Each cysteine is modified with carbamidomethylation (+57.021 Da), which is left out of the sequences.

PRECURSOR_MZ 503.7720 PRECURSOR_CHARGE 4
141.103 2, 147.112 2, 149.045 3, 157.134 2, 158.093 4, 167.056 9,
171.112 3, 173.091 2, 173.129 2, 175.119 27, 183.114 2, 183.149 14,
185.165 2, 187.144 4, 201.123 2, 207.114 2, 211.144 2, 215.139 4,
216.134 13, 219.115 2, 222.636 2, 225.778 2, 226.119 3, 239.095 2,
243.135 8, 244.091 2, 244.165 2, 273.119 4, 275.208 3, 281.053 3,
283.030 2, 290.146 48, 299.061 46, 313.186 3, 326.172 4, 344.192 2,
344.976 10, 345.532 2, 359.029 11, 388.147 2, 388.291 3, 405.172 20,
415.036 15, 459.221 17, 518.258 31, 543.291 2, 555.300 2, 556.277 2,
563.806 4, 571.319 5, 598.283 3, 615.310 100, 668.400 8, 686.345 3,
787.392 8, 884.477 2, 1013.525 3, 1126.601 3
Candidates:
1. SKQDPSKIELVTAPLDDR - very strong
PTMs: none
Calculated monoisotopic mass: 2011.0586 Da
Precursor mass error: +0.2 ppm
Intensity explained: 71%
Cleavages seen: 14 of 17
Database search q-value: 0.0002
Assignments:
y1: 175.119
y2: 290.146
y3: 405.172
y4: 518.258
y5: 615.310
y6: 686.345
y7: 787.392
b2: 216.134
b3: 344.192
b4: 459.221
b5: 556.277
b8: 884.477
b9: 1013.525
b10: 1126.601
b10^2: 563.806
y1-NH3: 158.093
y2-NH3: 273.119
y3-NH3: 388.147
y5-NH3: 598.283
b10-NH3^2: 555.300
int. TA: 173.091
int. VT-CO: 173.129
int. VT-H2O: 183.114
int. PL-CO: 183.149
int. VT: 201.123
int. PL: 211.144
int. IE-CO: 215.139
int. IE: 243.135
int. QD: 244.091
int. PSK: 313.186
int. PLD: 326.172
int. PSKIEL: 668.400

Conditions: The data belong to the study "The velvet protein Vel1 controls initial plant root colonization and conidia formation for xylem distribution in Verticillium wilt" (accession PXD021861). This sample is of Verticillium dahliae JR2 origin. The sample: strain: JR2; material: mycelium; medium: potato dextrose medium; time: 72 h growth; extract: GFP-Trap affinity pull-down. Cleavage enzyme: trypsin. Acquisition was done on Q Exactive HF. Charge deconvolution was applied to those fragments whose charge was readable.